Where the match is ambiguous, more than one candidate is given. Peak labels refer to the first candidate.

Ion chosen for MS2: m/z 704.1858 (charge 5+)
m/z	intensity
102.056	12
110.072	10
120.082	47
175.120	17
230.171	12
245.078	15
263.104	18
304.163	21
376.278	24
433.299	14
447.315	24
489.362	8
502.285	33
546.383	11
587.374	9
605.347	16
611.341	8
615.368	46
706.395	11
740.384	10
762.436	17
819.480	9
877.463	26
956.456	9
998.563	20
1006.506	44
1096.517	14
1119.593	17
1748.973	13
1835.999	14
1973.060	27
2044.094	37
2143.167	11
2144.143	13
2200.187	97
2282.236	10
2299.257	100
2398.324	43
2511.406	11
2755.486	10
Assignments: 175.120 y1, 304.163 y2, 1748.973 y12, 1835.999 y13, 1973.060 y14, 2044.094 y15, 2143.167 y16, 2200.187 y17, 2299.257 y18, 2398.324 y19, 2511.406 y20, 2755.486 y22, 502.285 b3, 615.368 b4, 762.436 b5, 877.463 b6, 1006.506 b7, 1119.593 b8, 2282.236 y18-NH3, 587.374 a4, 245.078 internal-DE, 263.104 internal-FD, 102.056 imm. E, 110.072 imm. H, 120.082 imm. F, 230.171 cleaved tag
Suggested sequence: (+229.16)-ASNIFDELVVGVAHSPNK(+229.16)RPFFSLEER (firm, 99%)
Modifications: a TMT 6/10/11-plex tag on the N-terminus and a TMT 6/10/11-plex tag on K18; Explained intensity: 79%; From protein: Phosphopantetheine adenylyltransferase (coaD, Q0KEQ3); Position in protein: 24-50; Species: Cupriavidus necator

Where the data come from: The material is from Cupriavidus necator H16. The study examines how Cupriavidus necator H16 responds to nitrogen limitation, which induces PHA bioplastic production. Cells were grown 48 h in minimal gluconate medium with full or limited ammonium. They were compared by expression proteomics and by TMT-labelled thermal proteome profiling of intact cells across a heat gradient. Conditions of this sample: strain: H16; material: cells. The proteins underwent trypsin digestion. These spectra were measured on Q Exactive. The peak lists were processed by MaxQuant, which moves fragments of known charge to their 1+ m/z.